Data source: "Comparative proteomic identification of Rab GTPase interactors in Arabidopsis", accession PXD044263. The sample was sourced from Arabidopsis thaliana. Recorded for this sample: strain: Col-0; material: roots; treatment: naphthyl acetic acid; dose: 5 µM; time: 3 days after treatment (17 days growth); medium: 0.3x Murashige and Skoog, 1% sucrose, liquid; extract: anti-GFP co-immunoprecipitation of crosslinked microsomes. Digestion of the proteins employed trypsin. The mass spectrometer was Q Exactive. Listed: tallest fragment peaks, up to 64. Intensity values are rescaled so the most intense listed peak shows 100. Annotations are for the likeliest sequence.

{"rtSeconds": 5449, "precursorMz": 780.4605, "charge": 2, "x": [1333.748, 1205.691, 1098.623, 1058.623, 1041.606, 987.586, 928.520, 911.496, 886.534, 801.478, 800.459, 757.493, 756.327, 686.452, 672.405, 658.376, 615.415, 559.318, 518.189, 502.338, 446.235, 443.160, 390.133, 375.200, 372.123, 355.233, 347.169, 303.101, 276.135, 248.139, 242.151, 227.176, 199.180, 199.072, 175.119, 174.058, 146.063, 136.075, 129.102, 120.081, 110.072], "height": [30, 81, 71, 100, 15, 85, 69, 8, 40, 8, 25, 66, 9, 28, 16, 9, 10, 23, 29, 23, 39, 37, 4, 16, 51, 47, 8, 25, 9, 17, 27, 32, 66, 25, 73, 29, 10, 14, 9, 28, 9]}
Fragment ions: 120.081 [imm F] | 175.119 [y1] | 199.180 [a2] | 227.176 [b2] | 242.151 [IQ internal] | 248.139 [QF-CO internal] | 276.135 [QF internal] | 347.169 [QFA internal] | 355.233 [b3] | 502.338 [y4] | 615.415 [y5] | 658.376 [y12-H2O++] | 686.452 [y6] | 757.493 [y7] | 886.534 [y8] | 987.586 [y9] | 1041.606 [y10-NH3] | 1058.623 [y10] | 1205.691 [y11] | 1333.748 [y12]
Peptide call: IIQFATEAAITILR (confidence 0.99)
Modified residues: none; Chemical formula: C72H122N18O20; Theoretical neutral mass: 1558.9083 Da; Share of listed intensity explained: 60%; Cleavages seen: 10 of 13; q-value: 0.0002; Stretches of unproven order: T11-L13